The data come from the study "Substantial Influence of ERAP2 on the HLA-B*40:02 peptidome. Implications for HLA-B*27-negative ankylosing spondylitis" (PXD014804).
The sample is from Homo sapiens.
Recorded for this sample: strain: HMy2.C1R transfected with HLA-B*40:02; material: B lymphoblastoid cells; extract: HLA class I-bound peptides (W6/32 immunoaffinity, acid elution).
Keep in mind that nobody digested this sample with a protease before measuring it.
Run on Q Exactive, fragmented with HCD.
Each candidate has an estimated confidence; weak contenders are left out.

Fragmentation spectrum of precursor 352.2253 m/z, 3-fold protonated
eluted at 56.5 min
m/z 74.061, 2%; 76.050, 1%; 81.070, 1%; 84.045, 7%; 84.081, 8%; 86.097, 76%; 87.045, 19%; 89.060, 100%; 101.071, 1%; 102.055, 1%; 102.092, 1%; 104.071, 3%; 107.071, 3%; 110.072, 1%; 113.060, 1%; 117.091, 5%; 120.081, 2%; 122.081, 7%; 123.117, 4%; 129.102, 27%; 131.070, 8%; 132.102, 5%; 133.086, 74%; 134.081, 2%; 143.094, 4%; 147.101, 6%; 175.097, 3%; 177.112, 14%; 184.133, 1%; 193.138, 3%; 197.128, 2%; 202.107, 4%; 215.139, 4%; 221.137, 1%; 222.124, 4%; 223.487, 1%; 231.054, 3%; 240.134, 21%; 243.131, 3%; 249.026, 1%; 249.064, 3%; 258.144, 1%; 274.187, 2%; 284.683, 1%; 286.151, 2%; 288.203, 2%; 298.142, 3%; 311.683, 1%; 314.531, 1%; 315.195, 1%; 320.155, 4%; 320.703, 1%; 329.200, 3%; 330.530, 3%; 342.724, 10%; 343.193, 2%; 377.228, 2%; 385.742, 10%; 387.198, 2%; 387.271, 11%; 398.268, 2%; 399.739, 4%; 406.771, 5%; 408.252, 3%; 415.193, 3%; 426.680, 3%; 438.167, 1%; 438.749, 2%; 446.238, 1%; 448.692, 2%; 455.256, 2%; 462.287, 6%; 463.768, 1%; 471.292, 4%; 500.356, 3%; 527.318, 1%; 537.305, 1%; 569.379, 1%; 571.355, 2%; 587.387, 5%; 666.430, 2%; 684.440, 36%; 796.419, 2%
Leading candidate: LEKPSIVRL
ID confidence: 99%
Other possibilities: none
Calculated monoisotopic mass: 1053.6546 Da; Error: -0.5 ppm; Matched intensity: 35%; Bonds covered: 8 of 8; From protein: Proteasome activator complex subunit 4 (PSME4, Q14997); Position in protein: 1067-1075; Organism: Homo sapiens; Measured neutral mass: 1053.654 Da
Fragment assignments: 132.102 y1, 288.203 y2, 387.271 y3, 500.356 y4, 587.387 y5, 684.440 y6, 342.724 y6 2+, 406.771 y7 2+, 471.292 y8 2+, 314.531 y8 3+, 243.131 b2, 462.287 b8 2+, 569.379 y5-H2O, 666.430 y6-H2O, 177.112 b3-H2O 2+, 537.305 b5-H2O, 215.139 a2, 84.045 imm. E-H2O, 84.081 imm. K-NH3, 86.097 imm. L/I, 102.055 imm. E